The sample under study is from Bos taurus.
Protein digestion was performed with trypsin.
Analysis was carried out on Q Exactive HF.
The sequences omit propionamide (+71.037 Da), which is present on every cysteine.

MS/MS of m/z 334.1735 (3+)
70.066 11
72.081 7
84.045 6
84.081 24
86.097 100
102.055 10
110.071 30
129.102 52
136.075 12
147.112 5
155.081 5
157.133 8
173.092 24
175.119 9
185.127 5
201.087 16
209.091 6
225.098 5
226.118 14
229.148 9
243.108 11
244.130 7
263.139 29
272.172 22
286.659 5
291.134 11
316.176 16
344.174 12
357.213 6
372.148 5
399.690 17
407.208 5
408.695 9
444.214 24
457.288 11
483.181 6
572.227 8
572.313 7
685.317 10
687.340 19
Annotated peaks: [(70.066, "imm(P)"), (84.045, "imm(E-H2O)"), (84.081, "imm(K-NH3)"), (86.097, "imm(L/I)"), (102.055, "imm(E)"), (157.133, "a(2)"), (173.092, "int. AE-CO"), (175.119, "y(1)"), (185.127, "b(2)"), (201.087, "int. AE"), (229.148, "y(4)(2+)"), (272.172, "y(2)"), (286.659, "y(5)(2+)"), (344.174, "y(6)(2+)"), (399.690, "y(7)-H2O(2+)"), (408.695, "y(7)(2+)"), (444.214, "y(8)(2+)"), (457.288, "y(4)"), (572.313, "y(5)"), (687.340, "y(6)")]
Assignment: IAEDDGKPR
Conf.: 99%
Formula: C41H69N13O16; Organism: Bos taurus; Stretches of unproven order: G6-K7